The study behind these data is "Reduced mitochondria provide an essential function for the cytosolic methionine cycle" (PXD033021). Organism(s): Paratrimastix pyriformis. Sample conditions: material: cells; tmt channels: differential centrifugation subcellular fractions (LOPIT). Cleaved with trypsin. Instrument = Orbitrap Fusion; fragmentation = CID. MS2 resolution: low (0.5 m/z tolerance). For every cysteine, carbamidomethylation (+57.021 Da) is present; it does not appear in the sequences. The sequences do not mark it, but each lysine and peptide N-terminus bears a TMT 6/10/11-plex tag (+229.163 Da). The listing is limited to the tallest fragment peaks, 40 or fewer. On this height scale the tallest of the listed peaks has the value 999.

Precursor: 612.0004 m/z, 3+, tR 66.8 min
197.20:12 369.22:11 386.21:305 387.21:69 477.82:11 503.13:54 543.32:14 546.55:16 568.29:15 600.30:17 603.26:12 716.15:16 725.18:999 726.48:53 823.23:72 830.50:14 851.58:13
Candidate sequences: {"QFQGENASKPVGN": "fairly high"}
Calculated mass: 1832.9787 Da
Error: +0.4 ppm
Cleavages seen: 3 of 12
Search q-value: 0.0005
Protein's organism: Paratrimastix pyriformis
Cleavage: one end was not made by the enzyme
Peak assignments: 386.21 = y4 | 387.21 = y4 M+1 | 503.13 = b7++ | 725.18 = b9++ | 726.48 = y5-NH3 | 823.23 = b11++ | 830.50 = y6